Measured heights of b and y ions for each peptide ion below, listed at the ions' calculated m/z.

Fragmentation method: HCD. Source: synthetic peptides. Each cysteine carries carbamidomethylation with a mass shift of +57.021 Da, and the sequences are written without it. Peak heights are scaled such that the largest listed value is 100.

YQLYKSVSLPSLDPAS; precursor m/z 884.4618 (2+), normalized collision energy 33
106.05 1 y1
177.09 5 y2
274.14 100 y3
292.13 40 b2
389.17 16 y4
405.21 26 b3
502.25 1 y5
568.28 6 b4
590.32 1 b10++
633.84 1 b11++
686.34 24 y7
696.37 3 b5
783.40 6 b6
799.42 2 y8
882.47 4 b7
969.50 3 b8
985.52 1 y10
1072.55 1 y11
1082.59 11 b9
1179.64 1 b10
1200.65 1 y12
1266.67 1 b11
1363.71 1 y13
1379.76 1 b12
1476.79 2 y14
1494.78 6 b13

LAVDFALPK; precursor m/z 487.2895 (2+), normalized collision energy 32
147.11 6 y1
185.13 68 b2
244.17 100 y2
284.20 3 b3
288.18 1 y5++
357.25 14 y3
395.23 2 y7++
399.22 5 b4
428.29 7 y4
546.29 11 b5
575.36 25 y5
617.33 7 b6
690.38 44 y6
789.45 64 y7
860.49 38 y8

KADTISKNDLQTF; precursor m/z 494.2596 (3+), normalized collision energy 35
166.09 100 y1
200.14 4 b2
267.13 37 y2
308.67 1 b6++
315.17 8 b3
395.19 1 y3
416.21 8 b4
429.74 5 b8++
476.74 1 y8++
487.25 19 b9++
529.30 9 b5
543.79 8 b10++
607.82 2 b11++
641.32 2 y11++
658.35 1 b12++
858.47 2 b8
952.47 1 y8
973.49 1 b9

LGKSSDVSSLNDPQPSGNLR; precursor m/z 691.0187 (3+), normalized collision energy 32
171.11 1 b2
175.12 3 y1
273.65 1 y5++
288.20 1 y2
299.21 2 b3
322.18 17 y6++
386.24 2 b4
387.70 1 b8++
402.25 1 y3
431.22 1 b9++
434.74 14 y8++
459.27 4 y4
473.27 1 b5
492.25 1 y9++
544.78 1 b11++
546.30 9 y5
588.30 5 b6
602.30 4 b12++
643.35 100 y6
650.82 1 b13++
687.37 9 b7
771.41 6 y7
774.40 4 b8
835.41 1 b17++
843.41 4 y16++
861.43 7 b9
868.46 32 y8
974.52 3 b10
983.49 3 y9
1088.56 2 b11
1097.53 3 y10
1203.59 9 b12
1428.70 1 b14

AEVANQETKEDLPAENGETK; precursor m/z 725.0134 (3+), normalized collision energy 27
147.11 2 y1
201.09 36 b2
248.16 7 y2
300.16 18 b3
371.19 5 b4
377.20 1 y3
423.20 80 y8++
434.22 3 y4
479.75 4 y9++
485.24 2 b5
486.24 4 b9++
548.27 6 y5
550.76 3 b10++
608.28 26 b11++
613.29 3 b6
664.82 3 b12++
665.83 3 y12++
677.31 8 y6
713.35 5 b13++
716.35 10 y13++
742.34 2 b7
748.35 13 y7
780.87 4 y14++
843.38 3 b8
844.90 5 y15++
845.40 100 y8
901.92 17 y16++
937.44 35 y17++
958.48 7 y9
971.48 2 b9
986.98 27 y18++
1073.51 4 y10
1100.52 2 b10
1202.55 3 y11
1215.55 19 b11
1328.63 14 b12
1330.65 3 y12
1431.70 1 y13